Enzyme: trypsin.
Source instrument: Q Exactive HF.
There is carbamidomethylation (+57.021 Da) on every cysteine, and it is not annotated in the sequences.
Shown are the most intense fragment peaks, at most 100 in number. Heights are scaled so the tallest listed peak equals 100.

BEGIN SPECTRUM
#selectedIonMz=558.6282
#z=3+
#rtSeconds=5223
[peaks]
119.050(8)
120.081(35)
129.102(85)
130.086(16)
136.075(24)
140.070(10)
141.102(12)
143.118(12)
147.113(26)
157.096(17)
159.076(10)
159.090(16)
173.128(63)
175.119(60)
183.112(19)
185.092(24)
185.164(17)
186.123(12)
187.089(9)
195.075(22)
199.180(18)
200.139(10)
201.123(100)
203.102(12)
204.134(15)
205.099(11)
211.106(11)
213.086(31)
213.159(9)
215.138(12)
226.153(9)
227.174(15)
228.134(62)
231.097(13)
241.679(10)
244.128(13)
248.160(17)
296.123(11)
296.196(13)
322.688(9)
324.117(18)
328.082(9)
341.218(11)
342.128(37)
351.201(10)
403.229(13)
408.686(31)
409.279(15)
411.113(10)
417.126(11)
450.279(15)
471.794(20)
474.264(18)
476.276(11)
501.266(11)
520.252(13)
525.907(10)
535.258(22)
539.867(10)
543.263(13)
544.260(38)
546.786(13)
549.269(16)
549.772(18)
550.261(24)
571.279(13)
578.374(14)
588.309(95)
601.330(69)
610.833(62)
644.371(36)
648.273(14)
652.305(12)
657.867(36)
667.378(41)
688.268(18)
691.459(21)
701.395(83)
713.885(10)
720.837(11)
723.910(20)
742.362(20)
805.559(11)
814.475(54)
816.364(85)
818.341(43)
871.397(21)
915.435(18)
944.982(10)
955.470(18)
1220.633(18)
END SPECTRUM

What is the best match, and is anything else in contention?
{"ETELSGDKLINALDR": 0.99}

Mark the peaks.
y1 = 175.119, a2 = 203.102, b2-18 = 213.086, b2 = 231.097, int LIN = 341.218, b3-18 = 342.128, y6^2 = 351.201, y3 = 403.229, y8^2 = 471.794, y4 = 474.264, y5-17 = 571.279, y5 = 588.309, y11^2 = 601.330, y12^2 = 657.867, y6 = 701.395, y13-17^2 = 713.885, y7 = 814.475, b9-18 = 955.470

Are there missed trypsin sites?
1, after K8.

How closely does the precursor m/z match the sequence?
The theoretical value, m/z 558.6283, yields a relative error of -0.2 ppm.